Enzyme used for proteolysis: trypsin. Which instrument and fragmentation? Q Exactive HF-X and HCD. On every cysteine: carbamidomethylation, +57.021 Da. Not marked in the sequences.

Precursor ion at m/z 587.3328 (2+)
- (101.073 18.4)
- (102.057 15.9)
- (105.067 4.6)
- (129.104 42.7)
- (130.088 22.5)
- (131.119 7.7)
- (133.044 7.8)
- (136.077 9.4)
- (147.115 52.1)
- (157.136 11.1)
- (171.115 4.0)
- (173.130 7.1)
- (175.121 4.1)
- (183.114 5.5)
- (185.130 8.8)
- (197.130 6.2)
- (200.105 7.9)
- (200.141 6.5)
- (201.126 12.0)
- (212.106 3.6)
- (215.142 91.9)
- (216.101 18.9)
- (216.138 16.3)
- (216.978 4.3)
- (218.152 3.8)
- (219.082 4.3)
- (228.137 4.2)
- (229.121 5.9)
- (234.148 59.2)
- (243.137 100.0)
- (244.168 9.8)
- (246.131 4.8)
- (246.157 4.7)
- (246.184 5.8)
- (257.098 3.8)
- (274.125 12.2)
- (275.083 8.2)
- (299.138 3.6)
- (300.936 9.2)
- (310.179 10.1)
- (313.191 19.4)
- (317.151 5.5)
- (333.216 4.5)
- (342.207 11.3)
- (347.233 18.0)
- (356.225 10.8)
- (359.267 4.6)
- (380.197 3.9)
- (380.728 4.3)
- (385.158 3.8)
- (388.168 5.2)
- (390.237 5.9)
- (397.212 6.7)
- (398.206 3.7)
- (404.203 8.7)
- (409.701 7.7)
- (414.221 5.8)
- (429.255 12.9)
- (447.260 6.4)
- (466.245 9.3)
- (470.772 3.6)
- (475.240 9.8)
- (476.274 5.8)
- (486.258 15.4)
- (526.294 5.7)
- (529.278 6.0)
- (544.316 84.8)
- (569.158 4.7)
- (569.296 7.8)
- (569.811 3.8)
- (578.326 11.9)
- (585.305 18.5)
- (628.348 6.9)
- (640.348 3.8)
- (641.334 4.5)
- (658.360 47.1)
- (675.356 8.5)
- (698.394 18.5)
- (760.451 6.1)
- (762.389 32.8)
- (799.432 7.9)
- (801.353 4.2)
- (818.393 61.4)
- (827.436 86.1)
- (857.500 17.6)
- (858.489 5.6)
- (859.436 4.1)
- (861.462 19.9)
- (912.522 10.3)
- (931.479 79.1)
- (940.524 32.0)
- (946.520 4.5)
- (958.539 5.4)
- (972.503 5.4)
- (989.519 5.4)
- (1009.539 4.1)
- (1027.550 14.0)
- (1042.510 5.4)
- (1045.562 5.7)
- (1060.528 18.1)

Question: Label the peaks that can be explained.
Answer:
- 827.436: b7
- 234.148: y2
- 147.115: y1
- 129.104: y1-H2O
- 940.524: b8
- 130.088: y1-NH3
- 585.305: b5
- 698.394: b6
- 347.233: y3
- 216.138: y2-H2O
- 102.057: imm. E
- 1027.550: b9
- 578.326: prec-H2O(2+)
- 912.522: a8
- 476.274: y4
- 414.221: b7(2+)
- 946.520: y8
- 1009.539: b9-H2O

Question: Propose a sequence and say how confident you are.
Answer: ARDLEIEISK - very strong
Probably mixed in: LELCNPGGSVK/2 at m/z 587.31, with b2 243.137, y2 246.184, y3 333.216, b3 356.225, y4 390.237, y5 447.260, y6 544.316, y7 658.360, y8 818.393, y9 931.479, y10 1060.528